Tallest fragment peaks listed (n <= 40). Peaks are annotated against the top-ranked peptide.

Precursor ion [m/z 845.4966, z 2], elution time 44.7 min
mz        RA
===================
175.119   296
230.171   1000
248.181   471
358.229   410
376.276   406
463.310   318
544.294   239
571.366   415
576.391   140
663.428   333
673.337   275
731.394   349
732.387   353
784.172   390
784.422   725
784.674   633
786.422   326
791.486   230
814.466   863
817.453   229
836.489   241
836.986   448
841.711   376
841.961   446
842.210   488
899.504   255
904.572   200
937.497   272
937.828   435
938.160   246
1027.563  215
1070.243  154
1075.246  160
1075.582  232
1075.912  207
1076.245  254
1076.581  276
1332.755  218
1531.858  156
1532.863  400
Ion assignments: tag ion (230.171), b1 (358.229), y1 (376.276), y2 (463.310), b3 (544.294), y3 (576.391), y4 (663.428), b4 (673.337), b5 (786.422), y5 (791.486), precursor-H2O²⁺ (836.489), precursor-NH3²⁺ (836.986), b6 (899.504), y6 (904.572), b7 (1027.563), y10 (1332.755)
Candidate: (+229.16)-QGEELLQSLSK(+229.16)
Match probability: 0.99
Chemical formula: C68[13C]8H130N16[15N]2O24; Precursor error: +4.3 ppm; Bond coverage: 9 of 10; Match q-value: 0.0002; Order not fixed by the main ion series: G2-E3

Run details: The analysed material came from Rattus norvegicus. Recorded for this sample: material: adenohypophysis; multiplexed conditions: negative control and GnRH (gonadorelin) treated. The enzyme used for digestion was trypsin. Fragmentation by HCD; spectra measured on Q Exactive HF.